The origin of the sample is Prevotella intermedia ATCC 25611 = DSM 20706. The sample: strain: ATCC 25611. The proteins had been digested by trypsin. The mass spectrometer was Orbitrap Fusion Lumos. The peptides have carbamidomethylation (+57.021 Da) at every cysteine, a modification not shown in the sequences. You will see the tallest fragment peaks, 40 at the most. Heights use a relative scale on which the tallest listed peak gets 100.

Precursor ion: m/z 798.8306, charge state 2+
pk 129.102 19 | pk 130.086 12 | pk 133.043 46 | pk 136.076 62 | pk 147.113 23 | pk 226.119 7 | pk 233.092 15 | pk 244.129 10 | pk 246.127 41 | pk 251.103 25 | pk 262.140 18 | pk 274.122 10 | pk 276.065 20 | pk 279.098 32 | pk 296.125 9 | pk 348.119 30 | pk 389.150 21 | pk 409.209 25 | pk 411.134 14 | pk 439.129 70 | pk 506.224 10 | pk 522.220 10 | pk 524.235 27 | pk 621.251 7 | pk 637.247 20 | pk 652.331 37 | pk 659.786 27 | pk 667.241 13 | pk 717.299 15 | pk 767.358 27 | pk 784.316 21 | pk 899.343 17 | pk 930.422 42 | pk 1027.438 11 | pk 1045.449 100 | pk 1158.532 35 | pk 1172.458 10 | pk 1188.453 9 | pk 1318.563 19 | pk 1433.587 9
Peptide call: YDCIDYDKDFDK
Conf.: 0.99
Mods: only the fixed ones
Chemical formula: C70H97N15O26S
Error: +1.0 ppm
Intensity explained: 86%
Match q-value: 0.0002
Organism: Prevotella intermedia
Annotation:
pk 129.102 19 y1-H2O | pk 130.086 12 y1-NH3 | pk 133.043 46 immonium C(cam) | pk 136.076 62 immonium Y | pk 147.113 23 y1 | pk 226.119 7 unassigned | pk 233.092 15 unassigned | pk 244.129 10 y2-H2O | pk 246.127 41 int CI-CO | pk 251.103 25 a2 | pk 262.140 18 y2 | pk 274.122 10 int CI | pk 276.065 20 int DC | pk 279.098 32 b2 | pk 296.125 9 unassigned | pk 348.119 30 unassigned | pk 389.150 21 int DCI | pk 409.209 25 y3 | pk 411.134 14 a3 | pk 439.129 70 b3 | pk 506.224 10 y4-H2O | pk 522.220 10 int DYDK | pk 524.235 27 y4 | pk 621.251 7 unassigned | pk 637.247 20 unassigned | pk 652.331 37 y5 | pk 659.786 27 y10^2 | pk 667.241 13 b5 | pk 717.299 15 y11^2 | pk 767.358 27 y6 | pk 784.316 21 unassigned | pk 899.343 17 unassigned | pk 930.422 42 y7 | pk 1027.438 11 y8-H2O | pk 1045.449 100 y8 | pk 1158.532 35 y9 | pk 1172.458 10 unassigned | pk 1188.453 9 b9 | pk 1318.563 19 y10 | pk 1433.587 9 y11